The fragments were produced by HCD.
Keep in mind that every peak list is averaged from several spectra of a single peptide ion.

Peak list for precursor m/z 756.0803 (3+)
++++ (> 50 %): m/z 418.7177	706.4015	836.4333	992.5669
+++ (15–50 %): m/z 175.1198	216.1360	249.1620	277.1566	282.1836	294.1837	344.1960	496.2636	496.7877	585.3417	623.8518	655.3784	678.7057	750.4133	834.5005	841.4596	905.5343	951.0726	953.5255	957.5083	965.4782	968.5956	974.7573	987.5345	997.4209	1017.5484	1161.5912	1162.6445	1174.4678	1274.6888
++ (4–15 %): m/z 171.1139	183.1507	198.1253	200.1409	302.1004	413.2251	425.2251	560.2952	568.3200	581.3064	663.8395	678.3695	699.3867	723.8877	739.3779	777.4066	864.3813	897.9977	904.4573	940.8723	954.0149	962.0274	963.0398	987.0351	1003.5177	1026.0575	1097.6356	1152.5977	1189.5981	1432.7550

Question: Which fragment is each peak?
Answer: 294.1837 (y2), 425.2251 (y3), 496.2636 (y4), 706.4015 (y6), 834.5005 (y7), 905.5343 (y8), 992.5669 (y9), 496.7877 (y9++), 655.3784 (y12++), 777.4066 (y14++), 841.4596 (y15++), 897.9977 (y16++), 962.0274 (y17++), 1026.0575 (y18++), 216.1360 (b2), 344.1960 (b3), 585.3417 (b5), 957.5083 (b8), 1161.5912 (b10), 581.3064 (b10++), 1274.6888 (b11), 1432.7550 (b13), 987.0351 (b18++), 277.1566 (y2-NH3), 953.5255 (y17-NH3++), 1017.5484 (y18-NH3++), 198.1253 (b2-H2O), 568.3200 (b5-NH3), 413.2251 (b7-NH3++), 750.4133 (prec-NH3+++), 171.1139 (int GI), 200.1409 (int AK), 282.1836 (int PIA), 560.2952 (int PIAMF), 954.0149 (y17-NH3++ iso1), 987.5345 (b18++ iso1)

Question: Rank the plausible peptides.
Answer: SKQQLKEDFGISAKPIAMFK
Confidence: secure, 99%

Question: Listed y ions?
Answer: y2, y3, y4, y6, y7, y8, y9, y12, y14, y15, y16, y17 and y18.

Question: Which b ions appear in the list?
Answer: b2, b3, b5, b8, b10, b11, b13 and b18.

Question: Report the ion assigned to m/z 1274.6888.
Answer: Peak at m/z 1274.6888, assigned b11: the first 11 residues (SKQQLKEDFGI), charge 1+.

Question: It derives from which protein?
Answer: Uncharacterized protein YeaC (yeaC, P76231), residues 71 to 90.